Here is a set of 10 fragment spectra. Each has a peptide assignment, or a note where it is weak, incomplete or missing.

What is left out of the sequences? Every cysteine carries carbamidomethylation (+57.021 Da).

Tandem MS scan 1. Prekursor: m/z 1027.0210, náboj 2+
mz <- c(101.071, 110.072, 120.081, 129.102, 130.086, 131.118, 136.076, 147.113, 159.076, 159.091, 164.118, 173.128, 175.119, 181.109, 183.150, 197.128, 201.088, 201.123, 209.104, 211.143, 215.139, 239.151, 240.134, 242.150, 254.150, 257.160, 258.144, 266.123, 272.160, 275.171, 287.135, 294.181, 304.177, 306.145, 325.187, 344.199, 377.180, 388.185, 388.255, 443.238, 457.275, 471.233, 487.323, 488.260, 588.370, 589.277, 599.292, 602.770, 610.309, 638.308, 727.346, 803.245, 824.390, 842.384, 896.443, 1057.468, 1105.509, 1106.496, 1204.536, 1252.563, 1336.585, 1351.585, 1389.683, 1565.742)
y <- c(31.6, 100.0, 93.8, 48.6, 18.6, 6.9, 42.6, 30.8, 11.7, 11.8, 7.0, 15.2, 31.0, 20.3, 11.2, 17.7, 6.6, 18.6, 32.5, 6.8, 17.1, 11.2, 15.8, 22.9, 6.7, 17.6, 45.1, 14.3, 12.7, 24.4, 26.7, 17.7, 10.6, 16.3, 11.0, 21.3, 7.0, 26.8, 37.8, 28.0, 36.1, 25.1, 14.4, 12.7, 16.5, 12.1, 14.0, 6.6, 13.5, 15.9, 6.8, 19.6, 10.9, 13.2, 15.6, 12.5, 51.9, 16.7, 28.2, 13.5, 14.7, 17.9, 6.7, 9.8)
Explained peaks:
147.113: y1
275.171: y2
388.255: y3
487.323: y4
588.370: y5
471.233: b4
599.292: b5
727.346: b6
842.384: b7
1057.468: b10
1204.536: b11
602.770: b11++
1565.742: b14
129.102: y1-H2O
130.086: y1-NH3
257.160: y2-H2O
258.144: y2-NH3
824.390: b15-NH3++
443.238: a4
159.076: internal TG
173.128: internal TV-CO
181.109: internal AH-CO
197.128: internal IT-H2O
201.123: internal TV
209.104: internal AH
215.139: internal IT
242.150: internal LQ
266.123: internal HQ
101.071: immonium Q
110.072: immonium H
120.081: immonium F
136.076: immonium Y
ID: VYAHQQDTGGFFITVLQK as its M+1 isotope
Posterior probability: 0.90
Next best: none in contention
Calculated mass: 2051.0476 Da
Source protein: Methyltransferase (NCU05301, Q7S8Z9)
Stretches of unproven order: V1-H4, T8-G10, F12-I13

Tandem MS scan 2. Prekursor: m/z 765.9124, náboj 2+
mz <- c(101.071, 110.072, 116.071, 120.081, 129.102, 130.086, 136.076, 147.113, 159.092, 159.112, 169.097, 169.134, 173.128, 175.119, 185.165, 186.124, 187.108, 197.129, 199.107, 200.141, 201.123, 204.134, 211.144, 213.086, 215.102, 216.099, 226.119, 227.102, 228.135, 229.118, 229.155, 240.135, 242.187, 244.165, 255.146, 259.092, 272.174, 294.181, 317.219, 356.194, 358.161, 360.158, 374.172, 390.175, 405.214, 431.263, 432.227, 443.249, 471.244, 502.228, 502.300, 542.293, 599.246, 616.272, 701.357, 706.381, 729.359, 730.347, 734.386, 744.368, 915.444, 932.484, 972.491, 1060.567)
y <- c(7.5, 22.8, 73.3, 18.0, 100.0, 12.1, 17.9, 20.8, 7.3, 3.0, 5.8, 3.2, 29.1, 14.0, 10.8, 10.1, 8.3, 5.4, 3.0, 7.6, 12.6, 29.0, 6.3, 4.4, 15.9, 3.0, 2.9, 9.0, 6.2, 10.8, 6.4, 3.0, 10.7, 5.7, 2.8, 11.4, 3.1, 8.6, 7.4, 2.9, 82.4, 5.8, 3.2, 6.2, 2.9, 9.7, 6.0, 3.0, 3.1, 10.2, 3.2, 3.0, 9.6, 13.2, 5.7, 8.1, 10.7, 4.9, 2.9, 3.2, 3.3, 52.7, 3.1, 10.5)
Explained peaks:
147.113: y1
204.134: y2
317.219: y3
431.263: y4
706.381: y6
932.484: y8
1060.567: y9
215.102: b2
358.161: b3
471.244: b4
972.491: b8
129.102: y1-H2O
130.086: y1-NH3
186.124: y2-H2O
542.293: y5-NH3
915.444: y8-NH3
187.108: a2
443.249: a4
356.194: internal QNI
374.172: internal PEF
390.175: internal FQN
502.228: internal PEFQ
616.272: internal PEFQN
729.359: internal PEFQNI
101.071: immonium Q
120.081: immonium F
ID: VDE(+14.02)LKPEFQNIGK
Posterior probability: 0.75
Next best: VD(+14.02)ELKPEFQNIGK [0.10]
Positional isomers that this scan does not fully resolve.
Source protein: Small ribosomal subunit protein RACK1 (cpc-2, Q01369)

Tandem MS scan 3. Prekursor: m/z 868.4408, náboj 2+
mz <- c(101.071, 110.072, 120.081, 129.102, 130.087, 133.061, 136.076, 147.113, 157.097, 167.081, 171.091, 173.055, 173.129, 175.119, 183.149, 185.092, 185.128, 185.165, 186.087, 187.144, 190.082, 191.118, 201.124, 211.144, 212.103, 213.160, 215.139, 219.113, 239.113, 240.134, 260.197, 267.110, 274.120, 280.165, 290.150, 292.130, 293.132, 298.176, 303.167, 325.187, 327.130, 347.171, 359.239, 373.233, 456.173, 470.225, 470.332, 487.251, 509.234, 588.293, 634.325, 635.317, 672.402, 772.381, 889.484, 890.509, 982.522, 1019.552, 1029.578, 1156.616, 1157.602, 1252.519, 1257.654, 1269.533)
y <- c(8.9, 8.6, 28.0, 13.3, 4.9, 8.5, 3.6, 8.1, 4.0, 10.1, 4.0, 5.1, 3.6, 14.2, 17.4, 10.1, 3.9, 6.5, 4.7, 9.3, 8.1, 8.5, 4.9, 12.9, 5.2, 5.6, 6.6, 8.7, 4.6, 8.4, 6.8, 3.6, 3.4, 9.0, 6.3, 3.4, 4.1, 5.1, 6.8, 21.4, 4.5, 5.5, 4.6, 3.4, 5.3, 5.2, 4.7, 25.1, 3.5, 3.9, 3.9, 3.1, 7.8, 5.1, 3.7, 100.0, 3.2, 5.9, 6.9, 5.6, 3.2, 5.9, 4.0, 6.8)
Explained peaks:
175.119: y1
890.509: y8
1019.552: y9
1156.616: y10
1257.654: y11
219.113: b2
347.171: b3
191.118: a2
101.071: immonium Q
110.072: immonium H
120.081: immonium F
ID: FAQMTHEPTFLGISR as its M+1 isotope
Posterior probability: 0.99
Next best: none in contention
Calculated mass: 1733.8559 Da
Source protein: Vacuolar import and degradation protein 27 (NCU09711, Q7S2R5)
Stretches of unproven order: F1-A2, P8-S14

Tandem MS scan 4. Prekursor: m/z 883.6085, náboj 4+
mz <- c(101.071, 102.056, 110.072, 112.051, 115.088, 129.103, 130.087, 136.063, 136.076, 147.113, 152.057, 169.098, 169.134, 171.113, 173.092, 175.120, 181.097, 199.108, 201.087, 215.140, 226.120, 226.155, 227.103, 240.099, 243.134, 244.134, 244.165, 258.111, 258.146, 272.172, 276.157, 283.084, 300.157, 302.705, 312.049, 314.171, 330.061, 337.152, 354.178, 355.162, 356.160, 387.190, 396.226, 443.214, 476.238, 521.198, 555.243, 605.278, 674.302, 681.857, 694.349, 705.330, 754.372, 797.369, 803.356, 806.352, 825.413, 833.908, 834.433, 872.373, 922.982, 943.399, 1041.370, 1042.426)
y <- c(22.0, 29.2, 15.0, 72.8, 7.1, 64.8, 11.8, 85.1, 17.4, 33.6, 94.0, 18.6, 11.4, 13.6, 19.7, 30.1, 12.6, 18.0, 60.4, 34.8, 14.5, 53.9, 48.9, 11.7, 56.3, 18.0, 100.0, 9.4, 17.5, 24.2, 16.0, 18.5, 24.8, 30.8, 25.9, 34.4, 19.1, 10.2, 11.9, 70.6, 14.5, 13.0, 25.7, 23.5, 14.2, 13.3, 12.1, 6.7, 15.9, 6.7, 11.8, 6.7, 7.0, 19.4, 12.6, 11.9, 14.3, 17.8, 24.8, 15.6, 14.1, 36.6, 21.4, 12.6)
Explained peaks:
147.113: y1
276.157: y2
476.238: y4
605.278: y5
243.134: b2
314.171: b3
443.214: b4
797.369: b7
129.103: y1-H2O
130.087: y1-NH3
258.146: y2-H2O
387.190: y3-H2O
674.302: y6-H3PO4
1041.370: y9-H3PO4
521.198: y9-H3PO4++
215.140: a2
337.152: internal PEQ-H2O
355.162: internal PEQ
555.243: internal PEQEA
101.071: immonium Q
102.056: immonium E
ID: LEAEPEQPEEEEEKPEQEAAVAS(+79.97)ES(+79.97)EAEEK as its M+1 isotope
Posterior probability: 0.85
Next best: none in contention
Calculated mass: 3529.4070 Da
Source protein: DNA-directed RNA polymerase subunit (NCU07166, Q1K5X0)
Stretches of unproven order: L1-E2, P5-Q7, P8-S25, A27-E28

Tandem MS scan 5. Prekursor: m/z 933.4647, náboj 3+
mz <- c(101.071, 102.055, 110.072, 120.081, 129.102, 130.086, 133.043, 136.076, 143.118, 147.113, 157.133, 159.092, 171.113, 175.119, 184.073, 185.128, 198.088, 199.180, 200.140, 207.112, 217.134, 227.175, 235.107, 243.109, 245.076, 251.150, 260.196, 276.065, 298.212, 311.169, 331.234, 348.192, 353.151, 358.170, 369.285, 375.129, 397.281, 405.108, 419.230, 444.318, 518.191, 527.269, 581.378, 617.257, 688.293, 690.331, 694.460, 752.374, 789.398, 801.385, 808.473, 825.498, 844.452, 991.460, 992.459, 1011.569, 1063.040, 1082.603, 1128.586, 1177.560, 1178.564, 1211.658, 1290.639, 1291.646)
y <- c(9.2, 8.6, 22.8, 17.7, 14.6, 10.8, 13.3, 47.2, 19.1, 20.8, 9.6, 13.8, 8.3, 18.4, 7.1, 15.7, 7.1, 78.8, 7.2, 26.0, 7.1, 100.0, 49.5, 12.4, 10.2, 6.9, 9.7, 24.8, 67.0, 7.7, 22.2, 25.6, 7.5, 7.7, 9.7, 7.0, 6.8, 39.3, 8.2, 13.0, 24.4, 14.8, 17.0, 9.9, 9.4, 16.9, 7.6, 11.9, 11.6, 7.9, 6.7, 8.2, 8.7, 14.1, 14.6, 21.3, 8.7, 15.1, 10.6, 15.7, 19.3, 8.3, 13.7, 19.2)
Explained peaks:
147.113: y1
260.196: y2
331.234: y3
444.318: y4
581.378: y5
694.460: y6
825.498: y7
1011.569: y9
1082.603: y10
1211.658: y11
227.175: b2
298.212: b3
397.281: b4
801.385: b7
129.102: y1-H2O
130.086: y1-NH3
808.473: y7-NH3
199.180: a2
369.285: a4
405.108: internal CDE
518.191: internal CDEL
101.071: immonium Q
102.055: immonium E
110.072: immonium H
133.043: immonium C(cam)
ID: LLAVCDELVNQDSEEAGEMLHIALK as its M+1 isotope
Posterior probability: 0.90
Next best: LLAVCDELVN(+0.98)QDSEEAGEMLHIALK [0.05]
The extra dalton could be deamidation or an isotope peak.
Calculated mass: 2796.3674 Da
Source protein: Nonsense-mediated mRNA decay protein (NCU01939, Q7SDN4)
Stretches of unproven order: C5-E7, L8-E14, G17-E18

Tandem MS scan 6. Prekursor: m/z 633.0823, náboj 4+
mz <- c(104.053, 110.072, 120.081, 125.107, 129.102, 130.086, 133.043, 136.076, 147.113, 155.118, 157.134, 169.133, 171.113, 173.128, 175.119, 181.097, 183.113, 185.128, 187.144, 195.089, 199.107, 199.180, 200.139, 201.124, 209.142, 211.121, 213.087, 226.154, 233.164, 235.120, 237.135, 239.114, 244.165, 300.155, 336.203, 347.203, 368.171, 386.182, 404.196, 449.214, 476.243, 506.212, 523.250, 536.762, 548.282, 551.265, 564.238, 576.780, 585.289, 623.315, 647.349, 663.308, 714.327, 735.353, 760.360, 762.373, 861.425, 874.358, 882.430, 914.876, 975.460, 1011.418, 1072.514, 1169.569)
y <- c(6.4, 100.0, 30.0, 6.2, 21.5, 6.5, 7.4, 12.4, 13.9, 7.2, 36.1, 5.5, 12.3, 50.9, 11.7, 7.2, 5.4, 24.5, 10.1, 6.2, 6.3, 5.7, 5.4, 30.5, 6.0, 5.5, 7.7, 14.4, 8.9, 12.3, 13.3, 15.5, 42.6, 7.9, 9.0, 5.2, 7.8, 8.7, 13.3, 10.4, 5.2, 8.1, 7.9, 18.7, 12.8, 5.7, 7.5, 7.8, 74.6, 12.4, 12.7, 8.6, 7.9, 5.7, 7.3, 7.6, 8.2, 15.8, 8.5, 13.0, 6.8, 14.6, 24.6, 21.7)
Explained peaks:
175.119: y1
347.203: y3
476.243: y4
623.315: y5
861.425: y7
975.460: y8
1072.514: y9
536.762: y9++
1169.569: y10
585.289: y10++
185.128: b2
300.155: b3
576.780: y10-NH3++
157.134: a2
171.113: internal TP-CO
173.128: internal IS-CO
181.097: internal TP-H2O
183.113: internal IS-H2O
199.107: internal TP
201.124: internal IS
213.087: internal DP
237.135: internal VH
239.114: internal TH
336.203: internal VHV
368.171: internal THF-H2O
386.182: internal THF
449.214: internal PDVH
548.282: internal PDVHV
647.349: internal PDVHVV
110.072: immonium H
120.081: immonium F
ID: LADPDVHVVIISTPPNTHFETAR
Posterior probability: 0.99
Next best: none in contention
Calculated mass: 2528.3023 Da
Mass error: -0.9 ppm
Source protein: NAD binding Rossmann fold oxidoreductase (NCU08882, Q7S754)
Specificity: one end was not made by the enzyme
Stretches of unproven order: L1-A2, P4-T13, T17-H18, T21-A22

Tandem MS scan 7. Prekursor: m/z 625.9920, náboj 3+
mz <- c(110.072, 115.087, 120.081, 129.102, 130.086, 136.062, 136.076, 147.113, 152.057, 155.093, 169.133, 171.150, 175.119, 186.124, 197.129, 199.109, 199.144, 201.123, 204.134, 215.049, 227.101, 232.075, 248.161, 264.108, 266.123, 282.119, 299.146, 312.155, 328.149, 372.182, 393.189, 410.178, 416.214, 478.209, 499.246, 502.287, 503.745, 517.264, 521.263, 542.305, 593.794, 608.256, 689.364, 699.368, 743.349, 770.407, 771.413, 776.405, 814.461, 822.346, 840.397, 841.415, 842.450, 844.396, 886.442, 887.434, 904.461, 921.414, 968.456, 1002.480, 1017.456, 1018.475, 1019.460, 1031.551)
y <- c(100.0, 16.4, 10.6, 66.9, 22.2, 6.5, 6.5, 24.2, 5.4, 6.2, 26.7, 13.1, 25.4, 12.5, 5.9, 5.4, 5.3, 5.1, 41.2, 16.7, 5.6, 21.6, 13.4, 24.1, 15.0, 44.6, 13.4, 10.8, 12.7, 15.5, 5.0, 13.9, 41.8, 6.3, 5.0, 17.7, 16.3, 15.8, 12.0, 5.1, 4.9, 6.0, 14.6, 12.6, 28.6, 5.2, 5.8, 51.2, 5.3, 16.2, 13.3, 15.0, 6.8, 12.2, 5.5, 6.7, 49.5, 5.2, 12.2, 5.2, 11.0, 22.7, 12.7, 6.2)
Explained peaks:
147.113: y1
204.134: y2
416.214: y4
517.264: y5
743.349: y7
372.182: y7++
844.396: y8
1031.551: b9
129.102: y1-H2O
130.086: y1-NH3
186.124: y2-H2O
499.246: y5-H2O
770.407: b14-NH3++
328.149: internal TPE
136.076: immonium Y
ID: KYNRPVSSVTPETPDGK as its M+1 isotope
Posterior probability: 0.90
Next best: none in contention
Calculated mass: 1873.9534 Da
Source protein: Protein arginine N-methyltransferase (pp-2, V5INM3)
Stretches of unproven order: K1-V9, P11-E12, P14-D15

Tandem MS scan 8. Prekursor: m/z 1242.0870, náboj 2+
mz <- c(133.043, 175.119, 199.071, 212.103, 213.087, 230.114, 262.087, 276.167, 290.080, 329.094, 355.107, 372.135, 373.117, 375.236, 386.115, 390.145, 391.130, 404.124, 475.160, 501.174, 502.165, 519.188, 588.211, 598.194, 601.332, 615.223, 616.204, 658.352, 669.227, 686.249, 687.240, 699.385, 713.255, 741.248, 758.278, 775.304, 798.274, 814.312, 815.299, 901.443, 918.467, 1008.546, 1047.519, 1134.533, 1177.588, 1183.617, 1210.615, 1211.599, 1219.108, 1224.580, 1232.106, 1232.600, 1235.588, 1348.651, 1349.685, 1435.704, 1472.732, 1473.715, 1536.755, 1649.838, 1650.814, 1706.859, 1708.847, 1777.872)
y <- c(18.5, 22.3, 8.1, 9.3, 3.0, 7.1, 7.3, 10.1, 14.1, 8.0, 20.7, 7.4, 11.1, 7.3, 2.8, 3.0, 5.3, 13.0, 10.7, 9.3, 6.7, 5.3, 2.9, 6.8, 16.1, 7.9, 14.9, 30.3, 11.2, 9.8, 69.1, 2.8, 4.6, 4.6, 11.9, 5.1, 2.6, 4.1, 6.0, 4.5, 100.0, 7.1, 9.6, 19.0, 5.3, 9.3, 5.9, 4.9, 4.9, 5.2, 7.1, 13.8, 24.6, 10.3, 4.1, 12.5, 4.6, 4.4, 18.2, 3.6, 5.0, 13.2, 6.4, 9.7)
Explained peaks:
175.119: y1
276.167: y2
375.236: y3
601.332: y5
658.352: y6
918.467: y8
1047.519: y9
1134.533: y10
1235.588: y11
1435.704: y13
1536.755: y14
1649.838: y15
1706.859: y16
230.114: b2
390.145: b3
519.188: b4
775.304: b7
901.443: y8-NH3
212.103: b2-H2O
213.087: b2-NH3
372.135: b3-H2O
373.117: b3-NH3
501.174: b4-H2O
502.165: b4-NH3
615.223: b5-H2O
616.204: b5-NH3
686.249: b6-H2O
687.240: b6-NH3
758.278: b7-NH3
814.312: b8-H2O
815.299: b8-NH3
262.087: internal TC
290.080: internal CE
386.115: internal CEN-H2O
391.130: internal TCE
404.124: internal CEN
475.160: internal CENA
133.043: immonium C(cam)
ID: QTCENAAGLTSLTSEPYGPEVTR as its M+2 isotope
Posterior probability: 0.99
Next best: none in contention
Calculated mass: 2480.1489 Da
Source protein: NADH-ubiquinone oxidoreductase 24 kDa subunit, mitochondrial (nuo-24, P40915)
Stretches of unproven order: Q1-T2, N5-A7, S11-L12, P16-Y17, P19-E20

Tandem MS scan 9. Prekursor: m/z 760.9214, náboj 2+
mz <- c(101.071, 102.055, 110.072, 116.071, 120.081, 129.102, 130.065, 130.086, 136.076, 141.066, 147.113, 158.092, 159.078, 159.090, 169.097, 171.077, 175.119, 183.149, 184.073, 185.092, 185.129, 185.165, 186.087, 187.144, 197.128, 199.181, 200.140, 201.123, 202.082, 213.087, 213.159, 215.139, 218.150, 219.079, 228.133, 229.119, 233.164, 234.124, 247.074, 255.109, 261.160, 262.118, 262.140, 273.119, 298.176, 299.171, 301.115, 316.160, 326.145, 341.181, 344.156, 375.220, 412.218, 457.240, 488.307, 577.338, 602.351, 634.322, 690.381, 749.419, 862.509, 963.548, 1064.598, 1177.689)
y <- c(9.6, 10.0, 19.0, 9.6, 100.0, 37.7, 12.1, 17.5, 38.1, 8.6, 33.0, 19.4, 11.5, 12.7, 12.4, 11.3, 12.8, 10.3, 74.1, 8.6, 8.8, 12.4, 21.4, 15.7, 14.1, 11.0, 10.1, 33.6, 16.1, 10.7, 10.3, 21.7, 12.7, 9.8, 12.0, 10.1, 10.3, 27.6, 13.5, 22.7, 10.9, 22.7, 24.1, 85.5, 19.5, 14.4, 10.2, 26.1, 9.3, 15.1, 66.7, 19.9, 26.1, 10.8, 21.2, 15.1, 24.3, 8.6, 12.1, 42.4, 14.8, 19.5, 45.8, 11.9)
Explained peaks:
147.113: y1
262.140: y2
375.220: y3
488.307: y4
602.351: y5
749.419: y6
862.509: y7
963.548: y8
1064.598: y9
1177.689: y10
159.078: b2
273.119: b3
344.156: b4
457.240: b5
129.102: y1-H2O
130.086: y1-NH3
141.066: b2-H2O
255.109: b3-H2O
326.145: b4-H2O
316.160: a4
158.092: internal NA-CO
184.073: internal SN-H2O
185.129: internal AL
186.087: internal NA
187.144: internal LT-CO
197.128: internal LT-H2O
200.140: internal NL-CO
201.123: internal LD-CO
202.082: internal SN
215.139: internal LT
228.133: internal NL
229.119: internal LD
233.164: internal IF-CO
234.124: internal FN-CO
261.160: internal IF
262.118: internal FN
299.171: internal NAL
120.081: immonium F
ID: ASNALTTIFNLLDK
Posterior probability: 0.99
Next best: none in contention
Calculated mass: 1519.8246 Da
Mass error: +2.4 ppm
Source protein: Eukaryotic translation initiation factor 3 subunit M (NCU02813, Q7SEK1)
Specificity: one end was not made by the enzyme
Stretches of unproven order: A1-S2

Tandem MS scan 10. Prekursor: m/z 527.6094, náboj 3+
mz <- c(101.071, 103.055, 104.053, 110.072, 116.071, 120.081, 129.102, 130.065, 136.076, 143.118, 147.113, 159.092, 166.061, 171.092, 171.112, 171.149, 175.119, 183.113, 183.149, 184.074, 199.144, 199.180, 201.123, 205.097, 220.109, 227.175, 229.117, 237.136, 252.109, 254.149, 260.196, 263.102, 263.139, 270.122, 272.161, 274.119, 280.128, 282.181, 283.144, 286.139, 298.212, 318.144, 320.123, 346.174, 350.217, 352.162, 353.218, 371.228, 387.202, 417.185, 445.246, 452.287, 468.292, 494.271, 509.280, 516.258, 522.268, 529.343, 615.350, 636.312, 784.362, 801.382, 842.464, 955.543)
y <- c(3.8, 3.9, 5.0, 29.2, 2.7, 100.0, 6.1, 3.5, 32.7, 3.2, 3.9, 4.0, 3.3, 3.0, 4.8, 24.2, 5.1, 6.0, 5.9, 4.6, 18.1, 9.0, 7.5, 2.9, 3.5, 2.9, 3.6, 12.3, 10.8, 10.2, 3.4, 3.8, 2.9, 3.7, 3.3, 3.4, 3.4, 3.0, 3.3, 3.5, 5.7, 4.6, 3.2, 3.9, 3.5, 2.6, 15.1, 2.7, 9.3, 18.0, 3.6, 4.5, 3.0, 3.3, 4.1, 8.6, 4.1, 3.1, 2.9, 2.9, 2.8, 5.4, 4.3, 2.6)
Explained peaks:
280.128: y2
417.185: y3
516.258: y4
801.382: y7
199.144: b2
298.212: b3
263.102: y2-NH3
784.362: y7-NH3
452.287: b5-H2O
615.350: b6-H2O
171.149: a2
143.118: internal VA-CO
171.112: internal VA
201.123: internal DI-CO
205.097: internal FG
229.117: internal DI
237.136: internal VH
252.109: internal HN
254.149: internal VAT-H2O
272.161: internal VAT
286.139: internal GDI
320.123: internal FGD
350.217: internal IVH
371.228: internal VVAT
110.072: immonium H
120.081: immonium F
136.076: immonium Y
ID: VVVATYFGDIVHNF
Posterior probability: 0.90
Next best: none in contention
Calculated mass: 1579.8035 Da
Mass error: +1.8 ppm
Source protein: 5-methyltetrahydropteroyltriglutamate--homocysteine S-methyltransferase (met-8, Q1K5P6)
Specificity: one end was not made by the enzyme
Stretches of unproven order: A4-F7, G8-I10, N13-F14

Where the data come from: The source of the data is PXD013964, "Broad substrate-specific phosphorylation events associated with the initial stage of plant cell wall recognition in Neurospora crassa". The material is from Neurospora crassa. Proteins were subjected to digestion with trypsin. Instrument: Q Exactive.